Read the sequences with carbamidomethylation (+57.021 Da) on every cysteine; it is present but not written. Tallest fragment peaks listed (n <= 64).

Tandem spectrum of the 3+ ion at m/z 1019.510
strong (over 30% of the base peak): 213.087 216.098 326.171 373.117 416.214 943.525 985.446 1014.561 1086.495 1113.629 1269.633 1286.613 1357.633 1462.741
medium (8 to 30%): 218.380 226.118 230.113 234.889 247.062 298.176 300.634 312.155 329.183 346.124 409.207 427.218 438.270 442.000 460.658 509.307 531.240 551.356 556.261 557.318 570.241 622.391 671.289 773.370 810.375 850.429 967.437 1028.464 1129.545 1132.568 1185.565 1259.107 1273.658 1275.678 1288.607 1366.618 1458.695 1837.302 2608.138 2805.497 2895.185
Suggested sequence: APGALVISAYAVCPDITATVTPDLEDPDGK 98%
Modified residues: only the fixed ones; Theoretical neutral mass: 3055.5060 Da; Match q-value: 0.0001; Organism: Sparus aurata; Residues whose order the peaks leave open: A1-G3, A4-V6, S8-Y10, P14-I16, T17-A18, P22-D23, L24-E25, P27-K30
Annotated peaks:
213.087 → internal PD
226.118 → b3
298.176 → internal VTP
326.171 → internal PDI
373.117 → internal CPD
416.214 → y4
427.218 → internal PDIT
438.270 → internal PGALV
509.307 → b6
531.240 → y5
551.356 → internal PGALVI
570.241 → internal PDLED
622.391 → b7
773.370 → y7
943.525 → b10
967.437 → y9-H2O
985.446 → y9
1014.561 → b11
1086.495 → y10
1113.629 → b12
1185.565 → y11
1273.658 → b13
1286.613 → y12
1458.695 → y14

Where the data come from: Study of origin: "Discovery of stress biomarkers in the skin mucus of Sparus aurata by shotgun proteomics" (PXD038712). Sample origin: Sparus aurata. Sample conditions: material: skin mucus; treatment: hypoxia. The digesting enzyme was trypsin. The instrument in this experiment was Q Exactive.